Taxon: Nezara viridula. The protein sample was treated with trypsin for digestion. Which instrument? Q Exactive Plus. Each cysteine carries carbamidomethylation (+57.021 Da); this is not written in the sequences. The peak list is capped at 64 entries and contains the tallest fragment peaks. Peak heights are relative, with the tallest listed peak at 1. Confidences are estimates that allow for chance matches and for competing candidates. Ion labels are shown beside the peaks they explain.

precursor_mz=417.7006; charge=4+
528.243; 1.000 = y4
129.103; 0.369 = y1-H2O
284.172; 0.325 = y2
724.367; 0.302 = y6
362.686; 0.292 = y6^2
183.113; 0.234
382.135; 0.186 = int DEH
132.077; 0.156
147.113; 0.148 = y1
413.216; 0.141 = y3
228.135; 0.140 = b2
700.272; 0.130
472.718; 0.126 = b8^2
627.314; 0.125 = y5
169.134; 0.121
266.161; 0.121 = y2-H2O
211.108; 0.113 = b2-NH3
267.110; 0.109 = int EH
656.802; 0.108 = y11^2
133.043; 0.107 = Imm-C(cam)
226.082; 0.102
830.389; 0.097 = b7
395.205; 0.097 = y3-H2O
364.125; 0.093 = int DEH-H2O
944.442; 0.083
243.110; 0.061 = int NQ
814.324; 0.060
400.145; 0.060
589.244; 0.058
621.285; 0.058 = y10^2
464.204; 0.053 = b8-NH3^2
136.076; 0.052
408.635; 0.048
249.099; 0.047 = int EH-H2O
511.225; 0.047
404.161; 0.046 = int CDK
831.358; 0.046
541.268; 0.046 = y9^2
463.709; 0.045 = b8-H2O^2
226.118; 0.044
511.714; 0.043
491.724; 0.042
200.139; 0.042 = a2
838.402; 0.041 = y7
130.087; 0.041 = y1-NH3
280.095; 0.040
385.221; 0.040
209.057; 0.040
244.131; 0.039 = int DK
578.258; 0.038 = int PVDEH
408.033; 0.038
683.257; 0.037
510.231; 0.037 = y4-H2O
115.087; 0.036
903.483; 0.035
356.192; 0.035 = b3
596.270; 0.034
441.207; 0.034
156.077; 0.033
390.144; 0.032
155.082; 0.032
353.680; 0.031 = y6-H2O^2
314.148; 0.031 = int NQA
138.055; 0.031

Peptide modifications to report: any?
No, there is none to report.

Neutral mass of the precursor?
Evaluating 4 × (m/z − 1.00728) gives 1666.773 Da.

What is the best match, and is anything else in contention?
LNQACDKNPVDEHK - confident, 99%

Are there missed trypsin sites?
Total missed: 1 (after K7).

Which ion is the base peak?
Identity of m/z 528.243: y4 - the last 4 residues (DEHK), charge 1+.

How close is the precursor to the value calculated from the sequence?
Computed m/z 417.7006, giving 0.0 ppm error.